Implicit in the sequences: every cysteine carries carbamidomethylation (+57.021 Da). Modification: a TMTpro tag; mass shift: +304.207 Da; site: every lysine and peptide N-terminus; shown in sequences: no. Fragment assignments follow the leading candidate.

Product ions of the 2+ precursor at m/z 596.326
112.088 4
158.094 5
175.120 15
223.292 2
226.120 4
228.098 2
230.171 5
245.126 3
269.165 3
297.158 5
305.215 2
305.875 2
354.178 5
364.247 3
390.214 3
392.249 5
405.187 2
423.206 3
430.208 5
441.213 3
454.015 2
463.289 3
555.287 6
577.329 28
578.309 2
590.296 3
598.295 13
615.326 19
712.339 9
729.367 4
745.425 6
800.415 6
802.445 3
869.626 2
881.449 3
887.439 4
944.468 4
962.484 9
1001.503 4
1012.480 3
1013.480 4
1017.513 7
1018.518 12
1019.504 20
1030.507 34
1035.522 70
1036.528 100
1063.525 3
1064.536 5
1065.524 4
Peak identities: 112.088 = imm. R-NH3; 158.094 = y1-NH3; 175.120 = y1; 226.120 = int. PAG; 245.126 = y2-NH3; 297.158 = int. PAGA; 305.215 = tag ion; 354.178 = int. ANPA; 364.247 = a1; 390.214 = y4; 392.249 = b1; 430.208 = y5-NH3; 441.213 = int. PAGAGS; 463.289 = b2; 577.329 = b3; 598.295 = y7-NH3; 615.326 = y7; 712.339 = y8-NH3; 729.367 = y8; 745.425 = b5; 800.415 = y9; 802.445 = b6
Putative IDs:
1. SANPAGAGSR	99%
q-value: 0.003; Observed mass: 1190.637 Da; Order not fixed by the main ion series: P4-A5, A7-S9

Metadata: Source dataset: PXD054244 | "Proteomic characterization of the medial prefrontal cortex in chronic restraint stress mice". This sample is of Mus musculus origin. Sample conditions: material: medial prefrontal cortex. The protease used was trypsin. For these measurements the instrument was Orbitrap Fusion Lumos.